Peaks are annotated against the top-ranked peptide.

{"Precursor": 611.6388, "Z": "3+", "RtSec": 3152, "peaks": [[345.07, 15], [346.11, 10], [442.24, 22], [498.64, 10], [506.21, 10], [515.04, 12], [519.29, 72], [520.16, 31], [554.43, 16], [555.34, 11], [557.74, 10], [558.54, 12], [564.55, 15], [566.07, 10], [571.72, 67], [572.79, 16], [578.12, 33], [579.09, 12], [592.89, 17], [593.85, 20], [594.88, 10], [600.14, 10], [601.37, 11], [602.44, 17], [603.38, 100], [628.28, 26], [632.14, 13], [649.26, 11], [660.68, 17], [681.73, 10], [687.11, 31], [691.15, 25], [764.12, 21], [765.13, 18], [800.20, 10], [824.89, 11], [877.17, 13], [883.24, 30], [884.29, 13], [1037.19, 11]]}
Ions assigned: 578.12 (y5), 571.72 (b10^2), 628.28 (b11^2), 579.09 (y5+i)
Hits: {"SSLNHDDIFILDTQSK": "strong"}
Mods: none; Mass error: -0.3 ppm; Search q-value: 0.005; Measured neutral mass: 1831.895 Da; Order not shown by the fragments: S1-I10, D12-K16

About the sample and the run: The sample was digested using trypsin. Fragmentation: CID. The fragment scans are low resolution (about ±0.5 m/z).